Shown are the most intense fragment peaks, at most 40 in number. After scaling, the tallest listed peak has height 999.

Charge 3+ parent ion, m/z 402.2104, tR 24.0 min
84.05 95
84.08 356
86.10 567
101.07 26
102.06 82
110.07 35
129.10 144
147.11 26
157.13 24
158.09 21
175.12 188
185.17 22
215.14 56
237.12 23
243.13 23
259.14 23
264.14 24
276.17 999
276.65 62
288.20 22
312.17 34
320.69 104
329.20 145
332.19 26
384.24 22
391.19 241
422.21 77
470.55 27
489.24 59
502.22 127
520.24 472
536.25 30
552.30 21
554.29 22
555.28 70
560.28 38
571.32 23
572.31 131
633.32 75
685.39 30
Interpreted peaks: 84.05 -> Imm-E-H2O, 84.08 -> Imm-K-NH3, 86.10 -> Imm-L/I, 102.06 -> Imm-E, 129.10 -> b2(2+), 158.09 -> y1-NH3, 175.12 -> y1, 215.14 -> int. LE-CO, 243.13 -> int. LE, 259.14 -> y2-NH3, 276.17 -> y2, 391.19 -> y3, 502.22 -> y4-H2O, 520.24 -> y4, 554.29 -> b5-H2O, 555.28 -> b5-NH3, 572.31 -> b5, 633.32 -> y5, 685.39 -> b6
Sequence: KKEDALEDTR
P(correct): 99%
Modified residues: none
Molecular formula: C49H85N15O20
Precursor mass error: -0.1 ppm
Intensity explained: 81%
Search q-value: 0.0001
Neutral mass: 1203.609 Da

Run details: The enzyme used for digestion was trypsin. Spectra were acquired on Q Exactive Plus.